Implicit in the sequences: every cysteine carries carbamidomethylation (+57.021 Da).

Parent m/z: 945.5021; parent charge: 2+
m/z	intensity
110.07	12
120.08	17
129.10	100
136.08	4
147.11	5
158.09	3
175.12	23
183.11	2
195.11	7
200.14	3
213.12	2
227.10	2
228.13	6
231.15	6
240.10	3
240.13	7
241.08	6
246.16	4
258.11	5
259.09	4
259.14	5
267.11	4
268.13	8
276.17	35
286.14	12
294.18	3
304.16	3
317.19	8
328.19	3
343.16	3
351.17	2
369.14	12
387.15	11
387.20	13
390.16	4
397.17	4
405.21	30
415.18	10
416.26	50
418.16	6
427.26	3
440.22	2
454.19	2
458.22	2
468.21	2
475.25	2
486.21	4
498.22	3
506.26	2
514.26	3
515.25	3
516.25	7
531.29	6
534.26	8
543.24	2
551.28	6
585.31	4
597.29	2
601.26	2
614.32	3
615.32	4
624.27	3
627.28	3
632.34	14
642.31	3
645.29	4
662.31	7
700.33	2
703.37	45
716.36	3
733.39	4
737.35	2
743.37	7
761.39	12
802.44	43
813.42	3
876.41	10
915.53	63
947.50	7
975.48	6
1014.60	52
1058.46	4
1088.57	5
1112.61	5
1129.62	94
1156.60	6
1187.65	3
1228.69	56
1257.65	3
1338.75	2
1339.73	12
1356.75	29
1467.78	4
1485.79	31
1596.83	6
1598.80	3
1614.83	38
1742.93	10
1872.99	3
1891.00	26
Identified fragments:
  175.12 y1+ +R
  246.16 y2+ +A
  317.19 y3+ +A
  416.26 y4+ +V
  531.29 y5+ +D
  632.34 y6+ +T
  703.37 y7+ +A
  802.44 y8+ +V
  915.53 y9+ +L
  1014.60 y10+ +V
  1129.62 y11+ +D
  1228.69 y12+ +V
  1356.75 y13+ +Q
  1485.79 y14+ +E
  1614.83 y15+ +E
  1742.93 y16+ +K
  276.17 b2+ +FK
  405.21 b3+ +E
  534.26 b4+ +E
  662.31 b5+ +Q
  761.39 b6+ +V
  876.41 b7+ +D
  975.48 b8+ +V
  1088.57 b9+ +L
  158.09 y1-NH3+
  514.26 y5-NH3+
  1338.75 y13-H2O+
  1339.73 y13-NH3+
  1467.78 y14-H2O+
  1596.83 y15-H2O+
  259.14 b2-NH3+
  387.20 b3-H2O+
  516.25 b4-H2O+
  645.29 b5-NH3+
  743.37 b6-H2O+
  585.31 b10-H2O++
  506.26 a4+
  733.39 a6+
  200.14 int. QV-CO
  228.13 int. QV
  240.10 int. EQ-H2O
  241.08 int. EE-H2O
  258.11 int. EQ
  259.09 int. EE
  286.14 int. DVA
  328.19 int. DVL
  343.16 int. QVD
  369.14 int. EEQ-H2O
  387.15 int. EEQ
  427.26 int. VDVL
  120.08 immonium F
ID: FKEEQVDVLVATDVAAR
Match probability: 99%
Chemical formula: C83H136N22O28
Explained intensity: 73%
Backbone bonds with an ion: 16 of 16
From protein: RNA helicase (LOC118277106, A0A9R0EQ90)
Position in protein: 463-479

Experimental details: Species in the dataset: Spodoptera frugiperda and Trichoplusia ni. Experimental condition: strain: Sf21; material: cells; extract: tryptic peptides, high pH reversed-phase prefractionated; method: MaxQuant Andromeda peak list, HCD FTMS. The proteins had been digested by trypsin. Fragment peaks have been charge-reduced to 1+ wherever their charge could be determined.